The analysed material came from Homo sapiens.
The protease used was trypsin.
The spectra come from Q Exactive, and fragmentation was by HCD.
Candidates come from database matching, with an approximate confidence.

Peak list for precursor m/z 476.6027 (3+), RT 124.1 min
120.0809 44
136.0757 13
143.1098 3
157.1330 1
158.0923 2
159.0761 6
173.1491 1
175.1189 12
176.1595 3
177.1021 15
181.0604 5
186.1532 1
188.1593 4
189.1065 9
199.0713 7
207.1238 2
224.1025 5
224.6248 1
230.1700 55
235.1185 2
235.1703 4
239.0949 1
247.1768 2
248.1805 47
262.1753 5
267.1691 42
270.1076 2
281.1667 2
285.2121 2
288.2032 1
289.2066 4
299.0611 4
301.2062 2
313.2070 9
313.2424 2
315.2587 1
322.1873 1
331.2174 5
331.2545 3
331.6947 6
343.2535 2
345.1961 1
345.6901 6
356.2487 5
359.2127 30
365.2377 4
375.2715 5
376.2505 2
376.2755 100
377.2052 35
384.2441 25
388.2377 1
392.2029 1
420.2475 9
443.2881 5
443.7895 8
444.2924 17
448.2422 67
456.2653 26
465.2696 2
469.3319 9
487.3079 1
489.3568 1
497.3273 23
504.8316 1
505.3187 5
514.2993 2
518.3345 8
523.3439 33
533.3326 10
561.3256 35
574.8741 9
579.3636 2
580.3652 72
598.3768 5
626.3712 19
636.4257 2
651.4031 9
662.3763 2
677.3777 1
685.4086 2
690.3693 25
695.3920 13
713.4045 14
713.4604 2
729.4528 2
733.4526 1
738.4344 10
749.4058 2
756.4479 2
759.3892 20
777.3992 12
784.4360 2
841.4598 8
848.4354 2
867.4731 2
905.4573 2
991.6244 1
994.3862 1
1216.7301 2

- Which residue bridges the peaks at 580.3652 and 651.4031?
  The gap equals 71.0379 and corresponds to alanine (A), which has a residue mass of 71.0371.

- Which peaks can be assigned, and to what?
  y1+ +K[TMT6plex] at 376.2755, y2+ +F at 523.3439, y2++ at 262.1753, y3+ +G at 580.3652, y4+ +A at 651.4031, y5+ +S at 738.4344, y6+ +E at 867.4731, b1+ +[TMT6plex]-M[Oxidation] at 377.2052, b2+ +A at 448.2422, b3+ +I at 561.3256, b4+ +E at 690.3693, b5+ +S at 777.3992, b6+ +A at 848.4354, b7+ +G at 905.4573, b2-CH4SO+ at 384.2441, b3-CH4SO+ at 497.3273, b4-CH4SO+ at 626.3712, b5-CH4SO+ at 713.4045, b5-H2O+ at 759.3892, b6-CH4SO+ at 784.4360, b7-CH4SO+ at 841.4598, a2+ at 420.2475, a3+ at 533.3326, a4+ at 662.3763, a5+ at 749.4058, int SA at 159.0761, imm F at 120.0809, intact tag at 230.1700

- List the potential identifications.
  [TMT6plex]-M[Oxidation]AIESAGFK[TMT6plex]
ID confidence: very high, 99%